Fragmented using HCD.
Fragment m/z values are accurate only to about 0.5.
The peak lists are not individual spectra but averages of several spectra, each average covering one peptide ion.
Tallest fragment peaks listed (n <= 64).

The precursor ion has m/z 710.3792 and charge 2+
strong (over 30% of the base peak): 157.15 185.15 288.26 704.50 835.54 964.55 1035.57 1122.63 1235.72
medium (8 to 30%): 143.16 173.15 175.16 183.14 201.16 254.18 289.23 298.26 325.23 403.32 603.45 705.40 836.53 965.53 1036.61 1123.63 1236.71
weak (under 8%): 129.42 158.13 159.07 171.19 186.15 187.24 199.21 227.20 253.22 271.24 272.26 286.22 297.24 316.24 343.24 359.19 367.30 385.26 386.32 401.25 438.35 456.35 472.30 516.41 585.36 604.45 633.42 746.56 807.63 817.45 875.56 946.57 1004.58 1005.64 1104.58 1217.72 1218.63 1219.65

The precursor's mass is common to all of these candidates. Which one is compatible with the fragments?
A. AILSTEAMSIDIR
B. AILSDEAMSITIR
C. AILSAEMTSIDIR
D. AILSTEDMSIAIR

Candidate C: AILSAEMTSIDIR. b and y ion matches: 13 for A, 8 for B, 17 for C and 11 for D.

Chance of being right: 99%
Identified fragments:
m/z 157.15: a2 or y1-H2O
m/z 175.16: y1
m/z 185.15: b2
m/z 271.24: y2-NH3
m/z 288.26: y2
m/z 298.26: b3
m/z 367.30: b4-H2O
m/z 403.32: y3
m/z 438.35: b5-H2O
m/z 456.35: b5
m/z 516.41: y4
m/z 603.45: y5
m/z 604.45: y5 isotope
m/z 704.50: y6
m/z 705.40: y6 isotope
m/z 835.54: y7
m/z 836.53: y7 isotope
m/z 946.57: y8-H2O
m/z 964.55: y8
m/z 965.53: y8 isotope
m/z 1035.57: y9
m/z 1036.61: y9 isotope
m/z 1104.58: y10-H2O
m/z 1122.63: y10
m/z 1123.63: y10 isotope
m/z 1218.63: y11-NH3
m/z 1219.65: y11-NH3 isotope
m/z 1235.72: y11
m/z 1236.71: y11 isotope